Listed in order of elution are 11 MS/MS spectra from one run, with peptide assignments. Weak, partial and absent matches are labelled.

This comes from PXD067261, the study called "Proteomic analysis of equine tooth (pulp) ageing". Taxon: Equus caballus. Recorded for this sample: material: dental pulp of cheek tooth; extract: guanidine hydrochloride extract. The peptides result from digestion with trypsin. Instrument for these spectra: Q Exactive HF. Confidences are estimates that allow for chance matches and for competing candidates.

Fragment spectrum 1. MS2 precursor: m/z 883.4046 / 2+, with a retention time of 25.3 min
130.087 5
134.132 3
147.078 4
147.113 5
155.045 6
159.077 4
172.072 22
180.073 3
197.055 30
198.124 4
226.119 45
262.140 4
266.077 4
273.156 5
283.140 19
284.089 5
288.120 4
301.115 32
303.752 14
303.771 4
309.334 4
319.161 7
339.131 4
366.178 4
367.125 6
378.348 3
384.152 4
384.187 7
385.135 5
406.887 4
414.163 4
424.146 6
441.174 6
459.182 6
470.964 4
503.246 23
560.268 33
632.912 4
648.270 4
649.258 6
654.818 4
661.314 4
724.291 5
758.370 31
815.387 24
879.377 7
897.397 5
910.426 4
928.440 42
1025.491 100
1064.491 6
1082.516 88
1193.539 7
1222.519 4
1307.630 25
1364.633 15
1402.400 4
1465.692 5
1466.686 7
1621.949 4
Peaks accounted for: 147.113 -> y1; 262.140 -> y2; 319.161 -> y3; 503.246 -> y5; 560.268 -> y6; 661.314 -> y7; 758.370 -> y8; 815.387 -> y9; 928.440 -> y10; 1025.491 -> y11; 1082.516 -> y12; 1307.630 -> y14; 1465.692 -> y16; 172.072 -> b2; 301.115 -> b3; 459.182 -> b5; 130.087 -> y1-NH3; 910.426 -> y10-H2O; 1193.539 -> y13-NH3; 155.045 -> b2-NH3; 284.089 -> b3-NH3; 384.152 -> b4-H2O; 385.135 -> b4-NH3; 441.174 -> b5-H2O; 724.291 -> b8-NH3; 159.077 -> internal TG; 198.124 -> internal PQ-CO; 226.119 -> internal PQ; 283.140 -> internal GPQ; 288.120 -> internal GET; 384.187 -> internal TGPQ; 1466.686 -> y16 isotope
What it could be: {"NGETGPQGPP(+15.99)GPTGPSGDK": 0.90}
PTMs: oxidation on P10
Explained intensity: 78%
Neutral mass: 1764.795 Da
Order not fixed by the main ion series: N1-G2, T4-G5, P6-Q7, P15-S16

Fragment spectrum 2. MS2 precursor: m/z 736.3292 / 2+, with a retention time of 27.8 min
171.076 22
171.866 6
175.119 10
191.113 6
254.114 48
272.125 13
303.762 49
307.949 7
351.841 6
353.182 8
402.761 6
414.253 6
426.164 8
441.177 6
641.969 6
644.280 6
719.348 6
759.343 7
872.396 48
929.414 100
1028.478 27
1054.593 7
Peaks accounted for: 175.119 -> y1; 759.343 -> y7; 872.396 -> y8; 929.414 -> y9; 1028.478 -> y10; 426.164 -> b5-H2O; 171.076 -> internal P(+15.99)G; 254.114 -> internal P(+15.99)GT-H2O; 272.125 -> internal P(+15.99)GT
What it could be: {"GDP(+15.99)GTVGP(+15.99)P(+15.99)GPMGER": 0.25, "GDP(+15.99)GTVGPP(+15.99)GPM(+15.99)GER": 0.05, "none of these": 0.70}
Localization is not certain.
Neutral mass: 1470.644 Da

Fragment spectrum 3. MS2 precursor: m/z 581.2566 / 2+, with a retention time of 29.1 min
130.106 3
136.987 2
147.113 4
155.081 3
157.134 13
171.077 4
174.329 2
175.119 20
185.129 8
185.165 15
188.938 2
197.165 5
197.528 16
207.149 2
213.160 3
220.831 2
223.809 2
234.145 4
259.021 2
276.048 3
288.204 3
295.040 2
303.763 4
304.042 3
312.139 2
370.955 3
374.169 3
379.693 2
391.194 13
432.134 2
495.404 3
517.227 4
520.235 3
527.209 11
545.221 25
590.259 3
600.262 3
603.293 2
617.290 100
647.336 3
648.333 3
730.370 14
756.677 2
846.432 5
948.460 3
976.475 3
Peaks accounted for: 175.119 -> y1; 391.194 -> y3; 520.235 -> y4; 617.290 -> y5; 730.370 -> y6; 304.042 -> b2; 432.134 -> b3; 545.221 -> b4; 374.169 -> y3-NH3; 600.262 -> y5-NH3; 527.209 -> b4-H2O; 276.048 -> a2; 517.227 -> a4
What it could be: {"C(+39.99)C(+57.02)KLPESER": 0.90}
PTMs: cyclised carbamidomethylation on C1 and carbamidomethylation on C2
Explained intensity: 60%
Neutral mass: 1160.499 Da
Order not fixed by the main ion series: C1-C2, S7-E8

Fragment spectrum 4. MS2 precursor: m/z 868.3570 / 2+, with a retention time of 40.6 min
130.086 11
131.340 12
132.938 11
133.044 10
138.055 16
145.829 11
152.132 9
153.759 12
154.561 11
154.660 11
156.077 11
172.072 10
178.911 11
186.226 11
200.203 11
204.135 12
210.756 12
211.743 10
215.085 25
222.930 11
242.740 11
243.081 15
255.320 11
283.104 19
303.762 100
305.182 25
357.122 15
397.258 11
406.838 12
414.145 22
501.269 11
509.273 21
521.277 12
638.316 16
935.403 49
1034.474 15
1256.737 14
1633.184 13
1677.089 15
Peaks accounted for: 204.135 -> y2; 305.182 -> y3; 509.273 -> y5; 638.316 -> y6; 935.403 -> y8; 1034.474 -> y9; 243.081 -> b2; 357.122 -> b3; 414.145 -> b4; 130.086 -> y1-NH3; 215.085 -> a2; 133.044 -> immonium C(cam)
What it could be: {"C(+39.99)VNGQC(+57.02)VC(+57.02)HEGFTGK": 0.75, "none of these": 0.25}
Neutral mass: 1734.699 Da

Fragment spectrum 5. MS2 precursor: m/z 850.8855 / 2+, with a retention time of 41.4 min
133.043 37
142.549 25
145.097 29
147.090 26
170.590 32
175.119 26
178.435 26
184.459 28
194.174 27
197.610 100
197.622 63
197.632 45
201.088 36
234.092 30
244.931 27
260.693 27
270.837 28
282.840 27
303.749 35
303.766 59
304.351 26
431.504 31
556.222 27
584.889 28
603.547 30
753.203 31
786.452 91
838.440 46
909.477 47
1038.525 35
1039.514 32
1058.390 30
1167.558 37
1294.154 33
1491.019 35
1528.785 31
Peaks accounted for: 175.119 -> y1; 838.440 -> y7; 909.477 -> y8; 1038.525 -> y9; 1167.558 -> y10; 201.088 -> b2; 133.043 -> immonium C(cam)
What it could be: {"AEC(+57.02)TAEEAYTLTQGR isolated at M+1": 0.90}
PTMs: carbamidomethylation on C3
Explained intensity: 20%
Neutral mass: 1699.756 Da (M+1 peak)
Order not fixed by the main ion series: A1-E2, C3-A5, Y9-G14

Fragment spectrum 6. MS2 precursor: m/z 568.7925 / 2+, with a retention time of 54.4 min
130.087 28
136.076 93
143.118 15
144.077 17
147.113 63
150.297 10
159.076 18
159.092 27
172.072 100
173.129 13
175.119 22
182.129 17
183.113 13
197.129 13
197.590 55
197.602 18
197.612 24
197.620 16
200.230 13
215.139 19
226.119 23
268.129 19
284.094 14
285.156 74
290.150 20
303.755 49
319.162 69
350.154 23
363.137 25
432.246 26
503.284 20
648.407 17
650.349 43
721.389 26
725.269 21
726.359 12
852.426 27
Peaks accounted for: 147.113 -> y1; 319.162 -> y3; 432.246 -> y4; 503.284 -> y5; 650.349 -> y6; 721.389 -> y7; 852.426 -> y8; 172.072 -> b2; 285.156 -> b3; 130.087 -> y1-NH3; 268.129 -> b3-NH3; 144.077 -> a2; 290.150 -> internal AFA; 350.154 -> internal MAF
What it could be: {"NGIMAFAIGN(+0.98)K": 0.98}
PTMs: deamidation on N10
Explained intensity: 50%
Neutral mass: 1135.570 Da
Order not fixed by the main ion series: N1-G2, G9-N10

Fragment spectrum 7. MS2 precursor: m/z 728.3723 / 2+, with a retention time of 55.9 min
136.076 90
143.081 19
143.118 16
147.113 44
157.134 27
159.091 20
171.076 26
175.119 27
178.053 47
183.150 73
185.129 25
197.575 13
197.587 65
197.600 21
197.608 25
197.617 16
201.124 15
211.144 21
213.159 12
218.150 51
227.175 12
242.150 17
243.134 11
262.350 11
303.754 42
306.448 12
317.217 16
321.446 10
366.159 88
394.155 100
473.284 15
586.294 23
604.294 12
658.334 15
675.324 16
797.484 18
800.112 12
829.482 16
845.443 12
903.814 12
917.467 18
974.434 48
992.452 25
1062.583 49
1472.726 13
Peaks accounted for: 147.113 -> y1; 218.150 -> y2; 317.217 -> y3; 1062.583 -> y10; 394.155 -> b3; 604.294 -> b5; 675.324 -> b6; 992.452 -> b9; 201.124 -> y2-NH3; 974.434 -> b9-H2O; 366.159 -> a3
What it could be: {"C(+39.99)LHPLASETFVAK": 0.70, "none of these": 0.30}
Neutral mass: 1454.730 Da

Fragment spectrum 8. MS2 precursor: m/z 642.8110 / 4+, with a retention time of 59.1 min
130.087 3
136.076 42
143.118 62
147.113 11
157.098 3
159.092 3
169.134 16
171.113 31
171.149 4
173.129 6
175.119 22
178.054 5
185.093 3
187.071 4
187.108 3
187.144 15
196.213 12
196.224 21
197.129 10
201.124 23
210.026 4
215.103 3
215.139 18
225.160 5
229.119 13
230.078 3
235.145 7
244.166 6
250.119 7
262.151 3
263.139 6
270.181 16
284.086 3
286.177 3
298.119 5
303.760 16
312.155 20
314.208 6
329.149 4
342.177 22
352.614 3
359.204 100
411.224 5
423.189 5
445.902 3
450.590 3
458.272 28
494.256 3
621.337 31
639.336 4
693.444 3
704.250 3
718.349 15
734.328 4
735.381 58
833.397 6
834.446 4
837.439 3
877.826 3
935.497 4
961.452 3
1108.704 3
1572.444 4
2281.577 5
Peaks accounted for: 175.119 -> y1; 262.151 -> y2; 359.204 -> y3; 458.272 -> y4; 621.337 -> y5; 735.381 -> y6; 834.446 -> y7; 935.497 -> y8; 171.113 -> b2; 270.181 -> b3; 734.328 -> b7; 833.397 -> b8; 342.177 -> y3-NH3; 718.349 -> y6-NH3; 143.118 -> a2; 157.098 -> internal PS-CO; 169.134 -> internal PV-CO; 173.129 -> internal TV-CO; 185.093 -> internal PS; 187.071 -> internal AD; 187.108 -> internal VD-CO; 197.129 -> internal PV; 201.124 -> internal TV; 215.103 -> internal VD; 230.078 -> internal DN; 235.145 -> internal YV-CO; 263.139 -> internal YV; 312.155 -> internal PVD; 411.224 -> internal PVDV; 136.076 -> immonium Y
What it could be: {"GLVEPVDVVDNADGTQTVNYVPSR + an aluminium ion in place of three protons (+23.958 Da) (site open)": 0.90}
Neutral mass: 2567.215 Da

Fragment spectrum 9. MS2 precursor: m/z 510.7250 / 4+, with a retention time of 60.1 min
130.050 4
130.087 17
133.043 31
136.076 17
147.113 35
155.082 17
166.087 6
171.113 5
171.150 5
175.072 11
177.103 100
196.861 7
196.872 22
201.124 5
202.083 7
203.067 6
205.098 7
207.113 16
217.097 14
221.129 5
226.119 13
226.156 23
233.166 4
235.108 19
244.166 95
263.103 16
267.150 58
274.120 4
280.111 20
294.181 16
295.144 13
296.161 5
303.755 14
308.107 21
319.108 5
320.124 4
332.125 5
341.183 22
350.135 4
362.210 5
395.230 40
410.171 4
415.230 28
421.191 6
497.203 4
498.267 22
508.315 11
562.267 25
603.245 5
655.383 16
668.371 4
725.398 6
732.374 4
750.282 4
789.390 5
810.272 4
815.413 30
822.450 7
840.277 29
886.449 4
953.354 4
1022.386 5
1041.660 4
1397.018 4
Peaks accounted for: 147.113 -> y1; 244.166 -> y2; 415.230 -> y4; 562.267 -> y5; 732.374 -> y7; 789.390 -> y8; 886.449 -> y9; 295.144 -> b2; 410.171 -> b3; 497.203 -> b4; 840.277 -> b7; 953.354 -> b8; 130.087 -> y1-NH3; 226.156 -> y2-H2O; 341.183 -> y3-NH3; 498.267 -> y5-CH4SO; 668.371 -> y7-CH4SO; 725.398 -> y8-CH4SO; 822.450 -> y9-CH4SO; 1022.386 -> b9-H2O; 267.150 -> a2; 226.119 -> internal PGA; 319.108 -> internal M(+15.99)GN; 332.125 -> internal FDS-H2O; 350.135 -> internal FDS
What it could be: {"FFDSFGDLSNPGAVM(+15.99)GNPK + an aluminium ion in place of three protons (+23.958 Da) (site open)": 0.90}
Neutral mass: 2038.871 Da

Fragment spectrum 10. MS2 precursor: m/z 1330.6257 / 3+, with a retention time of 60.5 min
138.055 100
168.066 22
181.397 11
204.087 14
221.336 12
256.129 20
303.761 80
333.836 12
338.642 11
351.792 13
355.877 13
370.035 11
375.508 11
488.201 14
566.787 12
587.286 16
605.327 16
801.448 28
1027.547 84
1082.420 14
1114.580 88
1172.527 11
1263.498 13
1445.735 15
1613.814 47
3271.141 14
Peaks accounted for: 605.327 -> y6; 801.448 -> y8; 1027.547 -> y10; 1114.580 -> y11; 1445.735 -> y14; 1613.814 -> y16; 488.201 -> b4; 256.129 -> internal PAS; 587.286 -> internal PASMIS
What it could be: {"TQEEISEDSQLESLQDEGQSAAPASMISPEPVTATGQK isolated at M+1": 0.60, "none of these": 0.40}
Neutral mass: 3988.855 Da (M+1 peak)

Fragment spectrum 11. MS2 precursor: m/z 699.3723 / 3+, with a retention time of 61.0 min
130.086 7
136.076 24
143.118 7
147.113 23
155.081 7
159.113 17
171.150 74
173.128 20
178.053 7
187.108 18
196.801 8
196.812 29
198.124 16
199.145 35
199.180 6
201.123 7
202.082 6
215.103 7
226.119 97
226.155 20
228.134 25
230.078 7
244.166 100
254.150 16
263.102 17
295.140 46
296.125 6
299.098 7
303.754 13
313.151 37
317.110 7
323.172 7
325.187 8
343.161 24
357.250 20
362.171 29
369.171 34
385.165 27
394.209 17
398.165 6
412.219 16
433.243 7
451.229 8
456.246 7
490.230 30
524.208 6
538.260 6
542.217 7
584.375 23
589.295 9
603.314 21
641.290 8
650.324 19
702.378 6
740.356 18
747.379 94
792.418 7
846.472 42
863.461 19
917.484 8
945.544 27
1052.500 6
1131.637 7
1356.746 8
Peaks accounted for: 147.113 -> y1; 244.166 -> y2; 357.250 -> y3; 584.375 -> y5; 846.472 -> y7; 945.544 -> y8; 1131.637 -> y10; 1356.746 -> y12; 199.145 -> b2; 740.356 -> b7; 1052.500 -> b10; 130.086 -> y1-NH3; 226.155 -> y2-H2O; 171.150 -> a2; 295.140 -> internal SPQ-H2O; 299.098 -> internal NN(+0.98)S-H2O; 313.151 -> internal SPQ; 317.110 -> internal NN(+0.98)S; 323.172 -> internal PQP; 343.161 -> internal DVQ; 362.171 -> internal VFD; 412.219 -> internal PQSV; 433.243 -> internal SVVF; 451.229 -> internal PQPQ; 456.246 -> internal DVQI; 490.230 -> internal FDVQ; 538.260 -> internal PQPQS
What it could be: {"VVNN(+0.98)SPQPQSVVFDVQIPK": 0.60, "VVN(+0.98)NSPQPQSVVFDVQIPK": 0.30, "VVNNSPQ(+0.98)PQSVVFDVQIPK": 0.05}
Localization is not certain.
Neutral mass: 2095.095 Da